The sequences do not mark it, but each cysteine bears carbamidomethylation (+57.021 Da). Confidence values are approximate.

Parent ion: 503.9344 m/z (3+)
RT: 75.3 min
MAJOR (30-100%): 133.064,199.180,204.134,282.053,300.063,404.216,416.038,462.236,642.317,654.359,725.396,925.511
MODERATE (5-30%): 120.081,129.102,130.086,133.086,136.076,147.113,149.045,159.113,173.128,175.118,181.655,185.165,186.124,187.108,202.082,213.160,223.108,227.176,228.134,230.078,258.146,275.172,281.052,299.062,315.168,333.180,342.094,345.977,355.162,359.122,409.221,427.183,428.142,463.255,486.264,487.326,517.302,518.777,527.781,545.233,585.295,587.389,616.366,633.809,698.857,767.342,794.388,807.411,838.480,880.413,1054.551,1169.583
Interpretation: LLNDESLAHIAEGK
Confidence: 0.99
Next best: none found
PTMs: none | Explained intensity: 55% | Cleavages seen: 13 of 13 | Protein match: Uncharacterised methyltransferase Rv1498c (Rv1498c, P9WLW9) | Position in protein: 185-198 | Measured neutral mass: 1508.781 Da | Specificity: one end was not made by the enzyme | Residues the ladder does not order: none
Peak annotations:
129.10,y1-H2O
130.09,y1-NH3
147.11,y1
186.12,y2-H2O
187.11,y2-NH3
199.18,a2
202.08,ND-CO internal
204.13,y2
227.18,b2
228.13,LN internal
230.08,ND internal
315.17,y3-H2O
333.18,y3
359.12,NDE internal
404.22,y4
409.22,SLAH internal
463.26,y9²⁺
517.30,y5
518.78,y10-H2O²⁺
527.78,y10²⁺
585.30,b5
633.81,y12-NH3²⁺
642.32,y12²⁺
654.36,y6
698.86,y13²⁺
725.40,y7
838.48,y8
925.51,y9
1054.55,y10
1169.58,y11

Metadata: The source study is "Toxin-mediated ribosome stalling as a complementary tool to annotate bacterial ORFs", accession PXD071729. This sample is of Mycobacterium tuberculosis H37Rv origin. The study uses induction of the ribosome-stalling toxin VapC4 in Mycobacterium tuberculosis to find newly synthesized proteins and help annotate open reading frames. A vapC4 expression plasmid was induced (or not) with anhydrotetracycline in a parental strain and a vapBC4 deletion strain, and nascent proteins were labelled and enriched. Proteins were digested with trypsin. Instrument = Orbitrap Eclipse.